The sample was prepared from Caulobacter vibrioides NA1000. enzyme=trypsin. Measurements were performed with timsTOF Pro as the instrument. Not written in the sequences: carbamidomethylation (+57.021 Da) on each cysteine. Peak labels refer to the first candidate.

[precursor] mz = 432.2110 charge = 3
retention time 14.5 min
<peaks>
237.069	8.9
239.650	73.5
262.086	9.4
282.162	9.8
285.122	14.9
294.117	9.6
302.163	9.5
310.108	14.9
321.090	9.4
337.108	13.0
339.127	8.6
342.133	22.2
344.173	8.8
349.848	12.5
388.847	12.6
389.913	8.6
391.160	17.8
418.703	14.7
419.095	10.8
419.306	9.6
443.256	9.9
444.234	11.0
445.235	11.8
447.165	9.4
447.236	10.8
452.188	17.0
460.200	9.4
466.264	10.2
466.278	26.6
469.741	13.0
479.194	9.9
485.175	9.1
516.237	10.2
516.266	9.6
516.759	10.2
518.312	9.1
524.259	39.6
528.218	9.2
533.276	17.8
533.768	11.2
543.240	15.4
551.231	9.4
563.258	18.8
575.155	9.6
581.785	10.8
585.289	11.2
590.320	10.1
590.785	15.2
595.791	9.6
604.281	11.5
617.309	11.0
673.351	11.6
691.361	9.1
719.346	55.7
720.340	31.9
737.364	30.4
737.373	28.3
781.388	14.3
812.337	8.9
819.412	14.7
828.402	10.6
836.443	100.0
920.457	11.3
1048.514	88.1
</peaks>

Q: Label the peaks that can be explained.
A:
mz,ion
239.65,y3^2
737.37,y6
836.44,y7
533.28,y9^2
590.79,y10^2
720.34,y6-17
819.41,y7-17
920.46,y8-17
1048.51,y9-17
581.79,y10-18^2

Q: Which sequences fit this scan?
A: NDQTVGSDFRR, probability 0.98

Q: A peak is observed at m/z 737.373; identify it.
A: That peak, m/z 737.373, is y6: the last 6 residues (GSDFRR), charge 1+.